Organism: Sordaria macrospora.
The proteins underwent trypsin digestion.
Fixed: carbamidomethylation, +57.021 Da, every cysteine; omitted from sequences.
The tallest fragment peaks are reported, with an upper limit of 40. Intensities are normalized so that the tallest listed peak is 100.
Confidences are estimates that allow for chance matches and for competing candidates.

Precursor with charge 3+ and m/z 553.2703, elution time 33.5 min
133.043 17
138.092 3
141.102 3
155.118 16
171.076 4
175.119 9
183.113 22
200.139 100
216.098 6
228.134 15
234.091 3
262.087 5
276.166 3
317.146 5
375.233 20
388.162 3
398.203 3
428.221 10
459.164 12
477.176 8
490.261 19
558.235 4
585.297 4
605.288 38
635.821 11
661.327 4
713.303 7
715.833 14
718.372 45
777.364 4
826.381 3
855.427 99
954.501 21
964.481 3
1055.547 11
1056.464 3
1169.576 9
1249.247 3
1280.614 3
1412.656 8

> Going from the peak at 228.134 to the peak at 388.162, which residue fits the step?
With a residue mass of 160.031, cysteine (C) with carbamidomethylation matches the gap of 160.028.

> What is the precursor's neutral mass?
The expression (m/z − 1.00728) × 3 evaluates to 1656.789 Da.

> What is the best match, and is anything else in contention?
1. NLCTNTVHIDDVTR (confidence 0.99)

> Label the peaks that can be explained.
133.043 [C(cam) immonium], 175.119 [y1], 200.139 [a2], 216.098 [internal TN], 228.134 [b2], 234.091 [internal CT-28], 262.087 [internal CT], 276.166 [y2], 317.146 [internal TNT], 375.233 [y3], 388.162 [b3], 428.221 [y7(2+)], 477.176 [internal CTNT], 490.261 [y4], 585.297 [y10(2+)], 605.288 [y5], 635.821 [y11(2+)], 715.833 [y12(2+)], 718.372 [y6], 855.427 [y7], 954.501 [y8], 1055.547 [y9], 1169.576 [y10], 1412.656 [y12-18]

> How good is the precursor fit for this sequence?
Error in ppm: +0.1 (calculated m/z 553.2703).

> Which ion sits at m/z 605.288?
m/z 605.288 represents y5, namely the last 5 residues (DDVTR), charge 1+.

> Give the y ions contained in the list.
y1, y2, y3, y4, y5, y6, y7, y8, y9, y10, y11 and y12.

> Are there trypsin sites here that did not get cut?
Missed sites: 0.